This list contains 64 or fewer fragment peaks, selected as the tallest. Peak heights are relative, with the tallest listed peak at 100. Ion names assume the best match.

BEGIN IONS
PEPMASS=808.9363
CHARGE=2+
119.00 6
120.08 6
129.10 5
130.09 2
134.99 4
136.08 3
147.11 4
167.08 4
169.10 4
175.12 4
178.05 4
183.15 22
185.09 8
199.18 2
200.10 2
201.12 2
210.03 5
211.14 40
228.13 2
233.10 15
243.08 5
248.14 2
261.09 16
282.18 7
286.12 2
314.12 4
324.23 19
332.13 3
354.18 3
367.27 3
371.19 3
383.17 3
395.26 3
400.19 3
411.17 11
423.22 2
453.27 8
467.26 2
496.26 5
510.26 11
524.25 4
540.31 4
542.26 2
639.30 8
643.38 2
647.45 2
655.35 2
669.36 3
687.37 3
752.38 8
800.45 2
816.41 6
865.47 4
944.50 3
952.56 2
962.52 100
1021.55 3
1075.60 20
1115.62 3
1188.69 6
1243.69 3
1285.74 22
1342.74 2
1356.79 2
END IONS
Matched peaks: y(1) = 147.11, y(3) = 423.22, y(4) = 510.26, y(5) = 639.30, y(6) = 752.38, y(8) = 962.52, y(9) = 1075.60, y(10) = 1188.69, y(11) = 1285.74, y(11)(2+) = 643.38, y(12) = 1356.79, b(2) = 261.09, b(3) = 332.13, b(5) = 542.26, b(6) = 655.35, y(1)-18 = 129.10, y(1)-17 = 130.09, y(8)-18 = 944.50, b(2)-18 = 243.08, b(3)-18 = 314.12, b(4)-18 = 411.17, b(5)-18 = 524.25, a(2) = 233.10, int(AP) = 169.10, int(PL-28) = 183.15, int(PL) = 211.14, int(APL) = 282.18, int(PLL) = 324.23, int(APLL) = 395.26, int(PLIE) = 453.27, int(PLLPLI) = 647.45, int(PLIESF) = 687.37, immonium F = 120.08
Best hit: EMAPLLPLIESFEK
Match confidence: high
Molecular formula: C75H121N15O22S | Theoretical neutral mass: 1615.8531 Da | Precursor mass error: +3.0 ppm | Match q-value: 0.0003 | Protein match: CBK1 kinase activator protein MOB2 (MOB2, P43563) | Protein positions: 267-280 | Neutral mass: 1615.858 Da | Order taken from the database: E1-M2, P7-L8, F12-E13

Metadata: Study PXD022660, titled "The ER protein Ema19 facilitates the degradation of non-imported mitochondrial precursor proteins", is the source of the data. Species listed for the study: Chlamydomonas reinhardtii and Saccharomyces cerevisiae. Sample conditions: material: cell lysate; medium: full medium with 2% glucose; extract: GFP-Trap co-immunoprecipitation, on-bead tryptic digest. Digestion of the proteins employed trypsin. Which instrument? Q Exactive HF. Multiply charged fragments may be listed at their singly charged m/z, since the data were charge-deconvoluted.